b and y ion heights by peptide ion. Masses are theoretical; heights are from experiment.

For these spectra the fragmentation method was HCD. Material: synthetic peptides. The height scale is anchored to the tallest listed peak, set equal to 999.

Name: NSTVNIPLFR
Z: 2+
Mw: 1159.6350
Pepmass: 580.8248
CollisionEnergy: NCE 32
data:
- [175.119, 80, "y1"]
- [202.082, 230, "b2"]
- [303.130, 80, "b3"]
- [322.187, 30, "y2"]
- [402.198, 30, "b4"]
- [435.271, 30, "y3"]
- [516.241, 30, "b5"]
- [532.324, 999, "y4"]
- [629.325, 40, "b6"]
- [645.408, 200, "y5"]
- [759.451, 899, "y6"]
- [858.520, 480, "y7"]
- [959.567, 330, "y8"]
- [1046.599, 30, "y9"]

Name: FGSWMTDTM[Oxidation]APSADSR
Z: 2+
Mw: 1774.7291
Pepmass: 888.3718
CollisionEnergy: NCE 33
data:
- [175.119, 140, "y1"]
- [205.097, 160, "b2"]
- [262.151, 929, "y2"]
- [292.129, 220, "b3"]
- [377.178, 90, "y3"]
- [448.215, 60, "y4"]
- [476.214, 10, "y9^2"]
- [478.208, 80, "b4"]
- [535.247, 80, "y5"]
- [609.249, 40, "b5"]
- [632.300, 999, "y6"]
- [649.771, 20, "y12^2"]
- [703.337, 500, "y7"]
- [710.297, 10, "b6"]
- [742.811, 20, "y13^2"]
- [825.324, 30, "b7"]
- [850.372, 200, "y8"]
- [926.371, 20, "b8"]
- [951.420, 350, "y9"]
- [1066.447, 310, "y10"]
- [1167.495, 699, "y11"]
- [1298.535, 320, "y12"]
- [1484.615, 20, "y13"]

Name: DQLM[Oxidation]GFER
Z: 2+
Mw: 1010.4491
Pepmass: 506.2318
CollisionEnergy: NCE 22
data:
- [175.119, 100, "y1"]
- [244.093, 999, "b2"]
- [304.162, 80, "y2"]
- [328.147, 10, "y5^2"]
- [357.177, 280, "b3"]
- [384.689, 240, "y6^2"]
- [448.718, 60, "y7^2"]
- [451.230, 50, "y3"]
- [504.212, 180, "b4"]
- [508.251, 589, "y4"]
- [561.234, 20, "b5"]
- [655.287, 669, "y5"]
- [708.302, 20, "b6"]
- [768.371, 939, "y6"]
- [837.345, 20, "b7"]